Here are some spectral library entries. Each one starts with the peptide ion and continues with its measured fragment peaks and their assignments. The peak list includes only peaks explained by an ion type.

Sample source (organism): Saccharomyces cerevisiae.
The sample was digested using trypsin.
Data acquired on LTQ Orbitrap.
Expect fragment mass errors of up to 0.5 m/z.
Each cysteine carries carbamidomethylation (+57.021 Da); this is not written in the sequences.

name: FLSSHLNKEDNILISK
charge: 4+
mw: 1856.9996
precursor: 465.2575
peaks:
  233.24: 7  # a2
  261.28: 4  # b2
  347.26: 3  # y3
  429.62: 11  # b11^3+ or y11^3+
  435.10: 9  # b4
  436.05: 3  # b4 isotope
  455.49: 13  # b8-18^2+
  533.52: 100  # y14^3+
  571.21: 16  # y15^3+
  700.09: 4  # b12^2+
ID confidence: 0.95

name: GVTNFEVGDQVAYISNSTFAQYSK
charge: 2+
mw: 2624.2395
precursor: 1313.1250
peaks:
  508.29: 8  # y4-17
  525.25: 10  # y4
  596.34: 11  # y5
  743.39: 10  # y6
  931.46: 10  # y8
  1128.64: 11  # b11-18
  1132.54: 100  # y10
  1146.52: 15  # b11
  1217.66: 14  # b12
  1245.66: 63  # y11
  1362.74: 9  # b13-18
  1380.66: 20  # b13
  1408.66: 47  # y12
  1475.65: 13  # b14-18
  1476.62: 11  # b14-18 isotope
  1479.66: 53  # y13
  1493.59: 33  # b14
  1578.86: 14  # y14
  1706.85: 13  # y15
  1821.89: 7  # y16
  1878.71: 44  # y17
  1977.86: 14  # y18
ID confidence: 0.99

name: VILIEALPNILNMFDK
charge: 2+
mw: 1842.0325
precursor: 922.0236
peaks:
  409.36: 2  # y3
  568.28: 2  # b5
  621.45: 2  # b6-18
  639.37: 24  # b6
  640.38: 2  # b6 isotope
  654.30: 9  # y5
  724.44: 4  # a7
  734.40: 2  # b7-18
  752.34: 46  # b7
  753.39: 5  # b7 isotope
  767.49: 4  # y6
  1091.60: 100  # y9
  1092.53: 13  # y9 isotope
  1189.65: 6  # b11
  1204.60: 15  # y10
  1205.68: 2  # y10 isotope
  1275.58: 10  # y11
  1404.67: 7  # y12
  1434.65: 4  # b13
  1581.81: 3  # b14
ID confidence: 0.99